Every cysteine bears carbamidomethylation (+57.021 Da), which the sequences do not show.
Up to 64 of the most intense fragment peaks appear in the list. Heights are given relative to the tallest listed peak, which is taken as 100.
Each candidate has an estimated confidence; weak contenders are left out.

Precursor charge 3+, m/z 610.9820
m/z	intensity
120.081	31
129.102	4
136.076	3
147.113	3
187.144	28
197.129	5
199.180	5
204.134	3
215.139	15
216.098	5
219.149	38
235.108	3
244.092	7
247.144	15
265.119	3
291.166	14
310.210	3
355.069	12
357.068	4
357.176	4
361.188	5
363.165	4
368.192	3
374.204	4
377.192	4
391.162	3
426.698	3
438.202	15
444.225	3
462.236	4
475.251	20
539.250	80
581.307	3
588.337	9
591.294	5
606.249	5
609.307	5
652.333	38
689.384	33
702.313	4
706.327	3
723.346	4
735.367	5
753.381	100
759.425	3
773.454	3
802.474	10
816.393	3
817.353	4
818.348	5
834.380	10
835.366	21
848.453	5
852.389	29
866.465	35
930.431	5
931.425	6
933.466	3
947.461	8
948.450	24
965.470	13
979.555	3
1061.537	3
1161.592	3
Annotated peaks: 147.11 y(1), 204.13 y(2), 291.17 y(3), 438.20 y(4), 539.25 y(5), 652.33 y(6), 753.38 y(7), 377.19 y(7)^2, 866.47 y(8), 979.56 y(9), 247.14 b(2), 361.19 b(3), 462.24 b(4), 609.31 b(5), 723.35 b(6), 852.39 b(7), 965.47 b(8), 129.10 y(1)-H2O, 374.20 y(4)-CH4SO, 475.25 y(5)-CH4SO, 588.34 y(6)-CH4SO, 689.38 y(7)-CH4SO, 735.37 y(7)-H2O, 368.19 y(7)-H2O^2, 848.45 y(8)-H2O, 444.23 b(4)-H2O, 591.29 b(5)-H2O, 834.38 b(7)-H2O, 835.37 b(7)-NH3, 947.46 b(8)-H2O, 948.45 b(8)-NH3, 1061.54 b(9)-NH3, 1161.59 b(10)-H2O, 219.15 a(2), 581.31 a(5), 187.14 internal IT-CO, 197.13 internal IT-H2O, 215.14 internal IT, 216.10 internal NT, 244.09 internal NE, 357.18 internal NEL, 363.17 internal NTF, 391.16 internal FNE, 120.08 F immonium
Shortlist:
1. FVNTFNELITITM[Oxidation]SGK 99%
Precursor mass error: +0.5 ppm; Bond coverage: 14 of 15; Protein match: Solute carrier family 15 member 1 (SLC15A1, P46059); Residues: 490-505

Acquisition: Derived from Homo sapiens. Digestion of the proteins employed trypsin. Precursors were fragmented using HCD.